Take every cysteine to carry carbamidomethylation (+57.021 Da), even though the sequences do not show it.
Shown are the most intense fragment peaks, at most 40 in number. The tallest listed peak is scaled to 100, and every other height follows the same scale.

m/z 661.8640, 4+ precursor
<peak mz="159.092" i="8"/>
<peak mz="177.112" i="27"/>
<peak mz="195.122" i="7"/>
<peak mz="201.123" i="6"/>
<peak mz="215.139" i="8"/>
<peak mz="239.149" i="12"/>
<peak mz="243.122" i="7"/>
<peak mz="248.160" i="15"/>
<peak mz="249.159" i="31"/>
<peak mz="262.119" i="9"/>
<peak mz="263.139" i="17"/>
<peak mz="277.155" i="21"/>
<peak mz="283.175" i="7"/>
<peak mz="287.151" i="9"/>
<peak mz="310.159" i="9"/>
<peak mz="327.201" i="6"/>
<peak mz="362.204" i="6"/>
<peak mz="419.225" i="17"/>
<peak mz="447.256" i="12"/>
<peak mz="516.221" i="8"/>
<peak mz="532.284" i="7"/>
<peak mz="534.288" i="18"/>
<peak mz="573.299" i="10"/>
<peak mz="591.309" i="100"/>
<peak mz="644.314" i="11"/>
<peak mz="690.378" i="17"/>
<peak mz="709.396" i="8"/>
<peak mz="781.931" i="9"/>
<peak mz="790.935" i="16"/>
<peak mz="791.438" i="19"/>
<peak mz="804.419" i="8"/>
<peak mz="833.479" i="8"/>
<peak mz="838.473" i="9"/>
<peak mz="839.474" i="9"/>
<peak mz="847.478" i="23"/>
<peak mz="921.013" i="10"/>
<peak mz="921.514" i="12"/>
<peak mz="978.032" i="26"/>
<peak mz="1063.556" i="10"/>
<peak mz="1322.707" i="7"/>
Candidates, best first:
* YLVEKSDLLVRYTIFNVGSGAATK (confidence 0.90)
Chemical formula: C121H194N30O36; Precursor error: -0.1 ppm; Intensity explained: 67%; Bonds covered: 9 of 23; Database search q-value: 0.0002; Protein: Translocon-associated protein subunit beta (SsRbeta, Q9VUZ0); Protein positions: 38-61; Protein's organism: Drosophila melanogaster; Order taken from the database: Y1-L2, V3-T13, G20-A22, T23-K24
Fragment assignments:
TI internal: 215.14
y2: 248.16
a2: 249.16
FN internal: 262.12
b2: 277.16
y7-H2O^2+: 287.15
TIF internal: 362.20
y5: 447.26
y6: 534.29
y7-H2O: 573.30
y7: 591.31
y8: 690.38
b13-H2O^2+: 781.93
b13^2+: 790.94
b13^2+ 13C: 791.44
y9: 804.42
b14-H2O^2+: 838.47
b14^2+: 847.48
b15^2+: 921.01
b15^2+ 13C: 921.51
b16^2+: 978.03

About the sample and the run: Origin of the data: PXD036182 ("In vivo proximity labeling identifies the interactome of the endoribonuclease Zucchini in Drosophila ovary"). Species sampled: Drosophila melanogaster. Sample details: material: ovary; extract: streptavidin-enriched biotinylated peptides. Digestion: trypsin. Instrument = Orbitrap Eclipse; fragmentation = HCD.